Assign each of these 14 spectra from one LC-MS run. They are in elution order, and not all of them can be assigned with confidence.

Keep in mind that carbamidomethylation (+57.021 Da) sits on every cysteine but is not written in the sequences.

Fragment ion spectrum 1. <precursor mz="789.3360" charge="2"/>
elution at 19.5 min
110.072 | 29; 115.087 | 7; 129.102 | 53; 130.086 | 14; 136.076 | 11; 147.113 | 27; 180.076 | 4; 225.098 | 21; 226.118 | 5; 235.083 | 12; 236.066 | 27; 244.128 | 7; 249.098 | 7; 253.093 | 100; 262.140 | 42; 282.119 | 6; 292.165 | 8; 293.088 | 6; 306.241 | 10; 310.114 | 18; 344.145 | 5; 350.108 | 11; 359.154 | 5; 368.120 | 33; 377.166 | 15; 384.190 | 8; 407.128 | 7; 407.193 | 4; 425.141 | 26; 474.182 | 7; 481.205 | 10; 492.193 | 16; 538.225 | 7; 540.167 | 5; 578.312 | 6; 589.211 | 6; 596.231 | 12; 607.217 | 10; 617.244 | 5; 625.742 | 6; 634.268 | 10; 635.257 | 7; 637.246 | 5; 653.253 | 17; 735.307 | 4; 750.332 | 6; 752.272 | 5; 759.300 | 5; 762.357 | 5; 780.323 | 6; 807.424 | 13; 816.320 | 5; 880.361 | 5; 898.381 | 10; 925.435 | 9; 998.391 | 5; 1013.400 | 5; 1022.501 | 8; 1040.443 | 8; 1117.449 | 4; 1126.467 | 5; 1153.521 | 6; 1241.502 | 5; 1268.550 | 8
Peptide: KDDSQAAQDGSDPDK via the M+1 peak (prob. 0.15); KDDSQAAQ(+0.98)DGSDPDK (prob. 0.10); KDDSQ(+0.98)AAQDGSDPDK (prob. 0.05)
Measured neutral mass: 1576.657 Da (M+1 peak)
Peak labels (first sequence):
129.102: y1-H2O
262.140: y2
147.113: y1
130.086: y1-NH3
244.128: b2
780.323: p-NH3²⁺
226.118: b2-H2O
359.154: b3

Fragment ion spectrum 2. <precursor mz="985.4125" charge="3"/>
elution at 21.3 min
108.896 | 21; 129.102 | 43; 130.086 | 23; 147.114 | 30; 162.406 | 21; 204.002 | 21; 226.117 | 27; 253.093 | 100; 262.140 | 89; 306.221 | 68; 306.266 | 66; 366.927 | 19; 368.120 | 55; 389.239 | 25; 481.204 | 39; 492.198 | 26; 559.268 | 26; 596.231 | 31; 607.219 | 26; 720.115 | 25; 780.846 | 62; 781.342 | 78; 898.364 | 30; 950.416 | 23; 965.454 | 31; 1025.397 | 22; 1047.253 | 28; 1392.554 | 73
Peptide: no reliable match
Measured neutral mass: 2953.216 Da

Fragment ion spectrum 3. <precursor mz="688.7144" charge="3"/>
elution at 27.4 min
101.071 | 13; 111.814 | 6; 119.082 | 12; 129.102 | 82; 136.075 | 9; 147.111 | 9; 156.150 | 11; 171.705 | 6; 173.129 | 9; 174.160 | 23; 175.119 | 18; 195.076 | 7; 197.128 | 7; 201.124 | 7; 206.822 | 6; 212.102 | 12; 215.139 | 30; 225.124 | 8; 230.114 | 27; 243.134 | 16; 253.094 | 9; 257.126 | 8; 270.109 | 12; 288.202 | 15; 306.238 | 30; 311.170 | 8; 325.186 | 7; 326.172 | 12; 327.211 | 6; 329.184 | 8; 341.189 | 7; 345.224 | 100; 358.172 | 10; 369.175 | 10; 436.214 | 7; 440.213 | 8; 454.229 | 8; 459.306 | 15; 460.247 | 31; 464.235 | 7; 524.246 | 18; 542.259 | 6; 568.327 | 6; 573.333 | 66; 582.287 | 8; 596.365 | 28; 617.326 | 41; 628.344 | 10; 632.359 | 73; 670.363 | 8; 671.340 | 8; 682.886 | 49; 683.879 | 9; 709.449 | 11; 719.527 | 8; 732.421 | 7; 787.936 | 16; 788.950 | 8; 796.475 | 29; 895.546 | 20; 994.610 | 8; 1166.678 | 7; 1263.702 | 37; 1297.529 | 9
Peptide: ELTQQVTPGDVVSIHGVRK via the M+1 peak (prob. 0.99)
Molecular formula: C89H151N27O29
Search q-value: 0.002
Species: Mus musculus
Measured neutral mass: 2063.121 Da (M+1 peak)
Peak labels:
129.102: y1-H2O
632.359: y12²⁺
682.886: y13²⁺
1263.702: y12
215.139: a2
796.475: y7
596.365: y5
895.546: y8
787.936: y15-NH3²⁺
243.134: b2
459.306: y4
101.071: immonium Q
326.172: b3-H2O
270.109: int. PGD
709.449: y6
369.175: int. PGDV
358.172: int. TQQ
147.111: y1
454.229: b4-H2O
994.610: y9
311.170: int. QVT-H2O
225.124: b2-H2O
329.184: int. QVT
582.287: b5-H2O
1166.678: y11
732.421: y14²⁺

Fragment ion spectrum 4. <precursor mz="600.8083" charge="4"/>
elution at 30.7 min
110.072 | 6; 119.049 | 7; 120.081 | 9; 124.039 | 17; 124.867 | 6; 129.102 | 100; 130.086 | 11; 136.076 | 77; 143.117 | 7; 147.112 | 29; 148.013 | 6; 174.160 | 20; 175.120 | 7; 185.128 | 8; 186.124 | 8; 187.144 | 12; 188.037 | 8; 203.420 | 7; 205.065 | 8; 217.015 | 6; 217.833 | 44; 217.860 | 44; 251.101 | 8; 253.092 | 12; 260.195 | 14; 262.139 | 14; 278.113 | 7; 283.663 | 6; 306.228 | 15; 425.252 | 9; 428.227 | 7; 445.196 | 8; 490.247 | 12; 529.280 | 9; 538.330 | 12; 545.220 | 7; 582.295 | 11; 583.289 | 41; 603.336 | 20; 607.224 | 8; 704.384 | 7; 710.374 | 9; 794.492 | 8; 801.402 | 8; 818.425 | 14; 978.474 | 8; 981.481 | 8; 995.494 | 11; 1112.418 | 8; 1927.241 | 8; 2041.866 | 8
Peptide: KGPAAIQKN(+0.98)YSPYYNTIDDLK (prob. 0.80); KGPAAIQ(+0.98)KNYSPYYNTIDDLK (prob. 0.05)
Species: Homo sapiens
Measured neutral mass: 2399.204 Da
Peak labels (first sequence):
129.102: y1-H2O
136.076: immonium Y
147.112: y1
603.336: y5
260.195: y2
818.425: y7
538.330: b6
490.247: y4
130.086: y1-NH3
425.252: b5
710.374: b13²⁺
794.492: b8
186.124: b2
801.402: y7-NH3
445.196: int. TIDD
981.481: y8
704.384: y6

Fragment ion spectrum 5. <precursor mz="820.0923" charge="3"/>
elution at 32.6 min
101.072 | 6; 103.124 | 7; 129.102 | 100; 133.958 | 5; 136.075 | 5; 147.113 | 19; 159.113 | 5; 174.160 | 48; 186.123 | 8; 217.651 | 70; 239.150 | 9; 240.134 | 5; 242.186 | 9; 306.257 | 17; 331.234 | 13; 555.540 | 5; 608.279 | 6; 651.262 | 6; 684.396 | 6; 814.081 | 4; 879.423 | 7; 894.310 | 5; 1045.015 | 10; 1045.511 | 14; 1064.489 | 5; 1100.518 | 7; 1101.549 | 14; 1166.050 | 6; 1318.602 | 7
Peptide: KQISNLQQSISDAEQRGEN(+0.98)ALK (prob. 0.80); KQISNLQQSISDAEQ(+0.98)RGENALK (prob. 0.05)
Species: Homo sapiens
Measured neutral mass: 2457.255 Da
Peak labels (first sequence):
129.102: y1-H2O
147.113: y1
1101.549: y20²⁺
1045.511: y9
331.234: y3
1045.015: y19²⁺
239.150: b2-H2O
242.186: y2-H2O
879.423: y16-NH3²⁺
1318.602: y12
684.396: b6
101.072: immonium Q
240.134: b2-NH3
814.081: p-H2O³⁺

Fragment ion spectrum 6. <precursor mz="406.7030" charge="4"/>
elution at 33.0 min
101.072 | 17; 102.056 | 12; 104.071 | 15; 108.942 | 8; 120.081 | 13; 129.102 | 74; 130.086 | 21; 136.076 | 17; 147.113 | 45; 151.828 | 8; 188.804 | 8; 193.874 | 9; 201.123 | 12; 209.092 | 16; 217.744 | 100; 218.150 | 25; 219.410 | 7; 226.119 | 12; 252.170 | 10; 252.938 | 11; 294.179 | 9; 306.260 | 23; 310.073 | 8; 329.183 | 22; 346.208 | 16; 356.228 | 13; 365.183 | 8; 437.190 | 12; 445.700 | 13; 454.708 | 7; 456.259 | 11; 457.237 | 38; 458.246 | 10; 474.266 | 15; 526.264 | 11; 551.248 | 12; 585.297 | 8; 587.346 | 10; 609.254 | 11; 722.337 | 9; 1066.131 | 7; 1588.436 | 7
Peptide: KLEGELTEEVEM(+15.99)AK via the M+2 peak (prob. 0.70)
Measured neutral mass: 1622.783 Da (M+2 peak)
Peak labels:
129.102: y1-H2O
147.113: y1
218.150: y2
130.086: y1-NH3
102.056: immonium E
201.123: y2-NH3
722.337: y6
365.183: y3

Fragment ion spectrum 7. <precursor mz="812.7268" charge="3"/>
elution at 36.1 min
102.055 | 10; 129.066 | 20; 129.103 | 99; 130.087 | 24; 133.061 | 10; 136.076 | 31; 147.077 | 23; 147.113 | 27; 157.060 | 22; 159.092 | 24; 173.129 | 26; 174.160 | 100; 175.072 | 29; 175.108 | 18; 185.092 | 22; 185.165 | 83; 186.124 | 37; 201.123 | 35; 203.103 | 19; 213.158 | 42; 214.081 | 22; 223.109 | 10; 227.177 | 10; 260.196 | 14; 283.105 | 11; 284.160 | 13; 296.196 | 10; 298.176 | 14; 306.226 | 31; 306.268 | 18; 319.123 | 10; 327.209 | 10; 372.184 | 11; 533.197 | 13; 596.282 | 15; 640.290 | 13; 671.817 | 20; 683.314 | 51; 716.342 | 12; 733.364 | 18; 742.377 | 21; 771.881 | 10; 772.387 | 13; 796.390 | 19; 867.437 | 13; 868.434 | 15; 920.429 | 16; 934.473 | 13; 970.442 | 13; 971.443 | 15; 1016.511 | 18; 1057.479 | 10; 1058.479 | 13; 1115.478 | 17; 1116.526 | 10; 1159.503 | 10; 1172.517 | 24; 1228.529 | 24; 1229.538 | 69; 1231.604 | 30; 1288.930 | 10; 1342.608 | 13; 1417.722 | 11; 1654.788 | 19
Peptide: TTAENEFVM(+15.99)LKKDVDAAYMNK via the M+2 peak (prob. 0.35); TTAENEFVMLKKDVDAAYM(+15.99)NK via the M+2 peak (prob. 0.15)
Measured neutral mass: 2435.159 Da (M+2 peak)
Peak labels (first sequence):
129.103: y1-H2O
136.076: immonium Y
147.113: y1
130.087: y1-NH3
185.092: b2-H2O
203.103: b2
1016.511: y17²⁺
175.108: a2
772.387: y13²⁺+i
771.881: y13²⁺
102.055: immonium E
1116.526: y19²⁺

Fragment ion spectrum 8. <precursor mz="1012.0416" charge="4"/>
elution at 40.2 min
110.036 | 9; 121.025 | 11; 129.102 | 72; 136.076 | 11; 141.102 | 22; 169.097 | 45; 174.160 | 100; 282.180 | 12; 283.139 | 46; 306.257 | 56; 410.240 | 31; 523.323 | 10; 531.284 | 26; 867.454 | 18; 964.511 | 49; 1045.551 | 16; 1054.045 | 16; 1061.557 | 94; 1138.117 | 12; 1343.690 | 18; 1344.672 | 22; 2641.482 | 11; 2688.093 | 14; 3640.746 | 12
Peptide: IRKPSLLYEGFESPTMASVPALQLAPANPPPPEVSNPK via the M+2 peak (prob. 0.55)
Measured neutral mass: 4044.137 Da (M+2 peak)
Peak labels:
1061.557: y10
129.102: y1-H2O
964.511: y9
283.139: int. PAN
410.240: int. PALQ
531.284: y10²⁺
867.454: y8
1343.690: y13
1054.045: b19²⁺
282.180: int. PAL
136.076: immonium Y
523.323: int. PALQL

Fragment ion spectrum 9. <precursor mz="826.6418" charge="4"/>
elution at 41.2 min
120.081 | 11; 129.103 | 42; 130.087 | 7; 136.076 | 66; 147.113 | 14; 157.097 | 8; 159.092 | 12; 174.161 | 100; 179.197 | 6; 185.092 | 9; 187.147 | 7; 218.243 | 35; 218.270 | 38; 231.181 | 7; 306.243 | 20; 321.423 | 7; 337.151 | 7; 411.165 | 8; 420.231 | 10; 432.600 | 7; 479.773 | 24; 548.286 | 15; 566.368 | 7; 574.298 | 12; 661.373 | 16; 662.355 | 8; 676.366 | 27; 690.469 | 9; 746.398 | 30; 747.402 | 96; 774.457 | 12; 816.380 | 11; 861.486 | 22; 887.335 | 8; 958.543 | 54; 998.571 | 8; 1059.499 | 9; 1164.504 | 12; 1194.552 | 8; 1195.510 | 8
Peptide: CAAAGTECLISGWGNTKSSGSSYPSLLQCLK (prob. 0.60)
Measured neutral mass: 3302.538 Da
Peak labels:
136.076: immonium Y
958.543: y8
129.103: y1-H2O
479.773: y8²⁺
861.486: y7
661.373: y5
548.286: y4
147.113: y1
774.457: y6
1164.504: b23-H2O²⁺
159.092: immonium W
420.231: y3
130.087: y1-NH3

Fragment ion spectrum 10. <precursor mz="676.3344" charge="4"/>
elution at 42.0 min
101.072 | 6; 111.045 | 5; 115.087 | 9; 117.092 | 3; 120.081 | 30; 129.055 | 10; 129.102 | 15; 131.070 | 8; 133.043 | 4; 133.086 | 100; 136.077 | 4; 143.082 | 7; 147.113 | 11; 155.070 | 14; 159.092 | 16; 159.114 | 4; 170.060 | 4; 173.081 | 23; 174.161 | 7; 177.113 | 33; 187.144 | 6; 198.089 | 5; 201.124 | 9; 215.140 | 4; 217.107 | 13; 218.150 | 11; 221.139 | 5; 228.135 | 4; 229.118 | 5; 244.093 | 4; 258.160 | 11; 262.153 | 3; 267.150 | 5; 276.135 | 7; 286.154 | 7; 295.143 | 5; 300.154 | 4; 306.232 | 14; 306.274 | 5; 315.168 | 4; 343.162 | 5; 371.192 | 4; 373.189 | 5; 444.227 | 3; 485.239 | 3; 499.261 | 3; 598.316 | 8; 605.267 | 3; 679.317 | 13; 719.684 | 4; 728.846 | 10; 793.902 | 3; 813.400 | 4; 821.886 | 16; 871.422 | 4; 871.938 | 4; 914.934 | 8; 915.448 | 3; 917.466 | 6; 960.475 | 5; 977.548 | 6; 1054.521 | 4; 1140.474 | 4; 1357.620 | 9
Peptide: AALDAGVFQSVWVSTDHDEIENVAK via the M+1 peak (prob. 0.99)
Molecular formula: C119H181N31O41
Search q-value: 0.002
Species: Mus musculus
Measured neutral mass: 2701.308 Da (M+1 peak)
Peak labels:
120.081: immonium F
821.886: y14²⁺
159.092: immonium W
129.102: y1-H2O
679.317: y12²⁺
147.113: y1
218.150: y2
728.846: y13²⁺
1357.620: y12
115.087: a2
201.124: y2-NH3
598.316: b7
914.934: y16²⁺
143.082: b2
917.466: y8
101.072: immonium Q
343.162: int. ENV
373.189: int. SVW
960.475: b10
1054.521: y9
871.422: y15²⁺
300.154: int. ALD
159.114: y3²⁺
244.093: int. DAG
228.135: int. AGV
315.168: int. QSV
371.192: b4
499.261: b6

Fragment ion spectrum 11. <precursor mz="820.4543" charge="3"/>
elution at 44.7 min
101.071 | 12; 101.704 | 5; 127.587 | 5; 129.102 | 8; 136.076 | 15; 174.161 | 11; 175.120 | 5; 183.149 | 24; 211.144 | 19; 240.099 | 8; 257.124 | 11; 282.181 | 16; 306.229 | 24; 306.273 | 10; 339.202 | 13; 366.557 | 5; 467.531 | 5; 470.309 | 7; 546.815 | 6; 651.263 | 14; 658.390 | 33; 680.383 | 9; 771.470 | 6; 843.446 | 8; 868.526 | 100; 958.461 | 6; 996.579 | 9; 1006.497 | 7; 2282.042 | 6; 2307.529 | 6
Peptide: ALPLPIQM(+15.99)YYQQQPISTPVVR via the M+1 peak (prob. 0.85)
Molecular formula: C113H180N28O31S
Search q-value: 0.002
Species: Mus musculus
Measured neutral mass: 2458.341 Da (M+1 peak)
Peak labels:
868.526: y8
658.390: y6
183.149: int. LP-CO
211.144: int. LP
282.181: b3
136.076: immonium Y
339.202: int. PIQ
101.071: immonium Q
257.124: int. QQ
996.579: y9
470.309: y4
771.470: y7
175.120: y1

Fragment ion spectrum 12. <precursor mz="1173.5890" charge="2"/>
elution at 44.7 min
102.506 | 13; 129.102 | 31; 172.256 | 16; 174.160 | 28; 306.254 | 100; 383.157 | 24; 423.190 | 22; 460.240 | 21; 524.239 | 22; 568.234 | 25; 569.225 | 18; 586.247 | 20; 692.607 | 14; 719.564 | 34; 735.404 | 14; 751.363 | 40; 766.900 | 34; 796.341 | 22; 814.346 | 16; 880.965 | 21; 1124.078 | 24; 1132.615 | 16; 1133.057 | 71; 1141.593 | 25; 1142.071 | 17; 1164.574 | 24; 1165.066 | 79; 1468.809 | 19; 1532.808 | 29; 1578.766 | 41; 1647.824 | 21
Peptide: QGVDADIN(+0.98)GLRQVLDNLTM(+15.99)EK (prob. 0.90)
Molecular formula: C97H164N28O37S
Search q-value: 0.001
Species: Homo sapiens
Measured neutral mass: 2345.163 Da
Peak labels:
1165.066: p-NH3²⁺
1578.766: b15-NH3
751.363: y6
766.900: y13²⁺
129.102: y1-H2O
1532.808: y13
568.234: b6-H2O
383.157: b4-NH3
1164.574: p-H2O²⁺
423.190: y3
796.341: b8-H2O
524.239: y4
1647.824: y14
460.240: y4-CH4SO
880.965: y15²⁺
586.247: b6
1468.809: y13-CH4SO
569.225: b6-NH3
814.346: b8

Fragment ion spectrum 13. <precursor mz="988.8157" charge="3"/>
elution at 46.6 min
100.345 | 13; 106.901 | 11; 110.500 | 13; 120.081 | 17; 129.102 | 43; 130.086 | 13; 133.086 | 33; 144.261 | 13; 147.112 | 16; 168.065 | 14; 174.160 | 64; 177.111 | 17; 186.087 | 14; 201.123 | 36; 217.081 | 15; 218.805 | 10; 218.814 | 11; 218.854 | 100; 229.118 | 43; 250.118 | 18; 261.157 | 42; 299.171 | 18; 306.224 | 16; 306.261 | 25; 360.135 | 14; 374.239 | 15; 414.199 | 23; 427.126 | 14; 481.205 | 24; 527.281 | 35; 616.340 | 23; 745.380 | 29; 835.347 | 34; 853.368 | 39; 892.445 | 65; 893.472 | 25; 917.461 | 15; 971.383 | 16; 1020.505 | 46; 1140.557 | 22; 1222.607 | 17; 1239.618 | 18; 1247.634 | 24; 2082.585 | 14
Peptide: DLGQLQENLEVSENM(+15.99)NLQFENQLNK via the M+1 peak (prob. 0.85)
Molecular formula: C124H199N35O47S
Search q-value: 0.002
Species: Mus musculus
Measured neutral mass: 2963.425 Da (M+1 peak)
Peak labels:
892.445: y7
1020.505: y8
129.102: y1-H2O
229.118: b2
261.157: y2
201.123: a2
527.281: b5
745.380: y6
1247.634: y10
616.340: y5
414.199: b4
1140.557: b10
299.171: int. LGQ
1239.618: b11
120.081: immonium F
1222.607: b11-NH3
147.112: y1
217.081: int. SE
374.239: y3
186.087: int. GQ
130.086: y1-NH3

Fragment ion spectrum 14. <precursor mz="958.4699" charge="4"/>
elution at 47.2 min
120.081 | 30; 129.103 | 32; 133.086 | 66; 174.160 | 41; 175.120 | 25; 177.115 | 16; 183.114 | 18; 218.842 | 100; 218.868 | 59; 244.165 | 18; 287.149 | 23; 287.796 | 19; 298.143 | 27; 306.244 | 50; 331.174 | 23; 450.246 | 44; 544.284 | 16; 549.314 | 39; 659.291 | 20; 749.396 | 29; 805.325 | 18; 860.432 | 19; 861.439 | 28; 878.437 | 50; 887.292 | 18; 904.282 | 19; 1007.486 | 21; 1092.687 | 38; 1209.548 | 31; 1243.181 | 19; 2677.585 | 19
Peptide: LESSSQDRLTALQAVTTFGAPAEVFDSEEAEVFQR via the M+2 peak (prob. 0.50)
Measured neutral mass: 3829.850 Da (M+2 peak)
Peak labels:
878.437: y7
450.246: y3
549.314: y4
1209.548: y10
120.081: immonium F
749.396: y6
861.439: y7-H2O+i
298.143: int. PAE
175.120: y1
331.174: y5-NH3²⁺
1007.486: y8
860.432: y7-H2O

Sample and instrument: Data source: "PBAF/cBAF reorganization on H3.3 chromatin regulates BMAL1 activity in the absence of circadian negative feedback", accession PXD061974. The sample derives from Mus musculus. The study asks which chromatin remodelers associate with histone variant H3.3 and the clock factor CLOCK-BMAL1 in mouse liver across the circadian cycle and without PER-mediated negative feedback. H3.3 nucleosome complexes were natively purified by HA-tag pull-down from liver nuclei of FLAG-HA-H3.3A mice at CT8 and CT20 and from FLAG-HA-H3.3A Per1/Per2 knockout mice at CT20. Untagged wild-type livers served as the negative control; two biological replicates per condition were each injected in triplicate. Recorded for this sample: material: liver nuclei (MNase-digested chromatin extract); genotype: FLAG-HA-H3.3A heterozygous; treatment: native anti-HA pull-down (bait FLAG-HA-H3.3A nucleosomes); time: CT20; setting: constant darkness after 12 h light-dark entrainment. The protein sample was treated with trypsin for digestion. Run on Q Exactive HF.